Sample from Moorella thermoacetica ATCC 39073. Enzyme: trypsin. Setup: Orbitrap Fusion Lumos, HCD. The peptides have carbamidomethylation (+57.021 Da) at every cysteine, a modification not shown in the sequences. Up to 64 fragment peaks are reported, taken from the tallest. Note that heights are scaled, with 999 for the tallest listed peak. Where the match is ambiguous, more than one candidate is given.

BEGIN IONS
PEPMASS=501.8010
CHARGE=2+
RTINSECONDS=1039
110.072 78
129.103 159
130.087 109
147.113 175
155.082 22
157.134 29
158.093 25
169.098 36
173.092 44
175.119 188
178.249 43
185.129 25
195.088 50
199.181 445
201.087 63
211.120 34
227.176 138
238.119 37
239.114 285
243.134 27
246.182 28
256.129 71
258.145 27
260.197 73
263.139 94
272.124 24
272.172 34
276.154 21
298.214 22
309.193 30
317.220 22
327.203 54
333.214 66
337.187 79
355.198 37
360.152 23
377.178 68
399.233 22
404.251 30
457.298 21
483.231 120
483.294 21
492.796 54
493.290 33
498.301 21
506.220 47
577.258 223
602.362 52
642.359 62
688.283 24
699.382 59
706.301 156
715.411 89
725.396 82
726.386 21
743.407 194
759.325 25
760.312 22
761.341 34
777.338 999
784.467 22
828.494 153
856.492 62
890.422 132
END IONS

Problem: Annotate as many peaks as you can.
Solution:
129.103 y1-H2O+
130.087 y1-NH3+
147.113 y1+
260.197 y2+
399.233 b3+
492.796 p-H2O++
493.290 p-NH3++
498.301 b4+
642.359 b6+
715.411 a7+
725.396 b7-H2O+
726.386 b7-NH3+
743.407 b7+
828.494 y8-H2O+
856.492 b8+

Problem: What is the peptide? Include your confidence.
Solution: RLEVSGTIK
Estimated probability: 99%

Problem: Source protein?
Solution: Copper amine oxidase-like protein (Moth_2343, Q2RG10), residues 278 to 286.

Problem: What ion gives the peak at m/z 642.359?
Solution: It is b6+ at m/z 642.359: the first 6 residues (RLEVSG), charge 1+.